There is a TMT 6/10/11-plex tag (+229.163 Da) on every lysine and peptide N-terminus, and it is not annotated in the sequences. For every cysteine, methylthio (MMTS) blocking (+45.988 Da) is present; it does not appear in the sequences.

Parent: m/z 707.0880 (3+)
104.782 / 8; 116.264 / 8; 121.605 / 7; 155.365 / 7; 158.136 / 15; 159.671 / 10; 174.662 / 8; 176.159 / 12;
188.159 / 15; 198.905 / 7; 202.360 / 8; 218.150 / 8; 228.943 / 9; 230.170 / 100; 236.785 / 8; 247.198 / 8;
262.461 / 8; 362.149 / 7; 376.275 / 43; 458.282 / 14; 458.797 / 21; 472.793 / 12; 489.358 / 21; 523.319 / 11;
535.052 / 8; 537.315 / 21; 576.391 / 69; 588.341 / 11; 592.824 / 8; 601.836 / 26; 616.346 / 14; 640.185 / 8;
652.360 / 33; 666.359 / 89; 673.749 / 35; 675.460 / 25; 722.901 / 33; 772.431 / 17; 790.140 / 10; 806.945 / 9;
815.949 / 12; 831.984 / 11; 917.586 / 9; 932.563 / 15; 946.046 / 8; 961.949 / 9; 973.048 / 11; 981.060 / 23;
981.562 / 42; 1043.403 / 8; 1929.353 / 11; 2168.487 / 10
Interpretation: TQRDGFHIFIVSIK
Confidence: 90%
Runners-up: none
Modified residues: only the fixed ones; Chemical formula: C93[13C]8H161N23[15N]2O24; Monoisotopic mass: 2118.2355 Da; Share of listed intensity explained: 44%; Cleavages seen: 6 of 13; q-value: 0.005; Source protein: Transmembrane protein 87B (TMEM87B, A0A5F9DHU2); Species: Oryctolagus cuniculus; Residues the ladder does not order: T1-I8
Ion assignments:
| m/z | ion |
|---|---|
| 230.170 | tag ion |
| 376.275 | y1 |
| 489.358 | y2 |
| 576.391 | y3 |
| 592.824 | b8(2+) |
| 666.359 | b9(2+) |
| 675.460 | y4 |
| 722.901 | b10(2+) |
| 772.431 | b11(2+) |
| 806.945 | b12-H2O(2+) |
| 815.949 | b12(2+) |

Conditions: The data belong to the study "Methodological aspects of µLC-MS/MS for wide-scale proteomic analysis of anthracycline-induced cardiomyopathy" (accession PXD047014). Source species: Oryctolagus cuniculus. Experimental condition: strain: New Zealand White; material: left ventricular myocardium; tmt channels: daunorubicin-treated and saline control, 3 animals each. Digestion: trypsin. Run on Q Exactive, fragmented with HCD.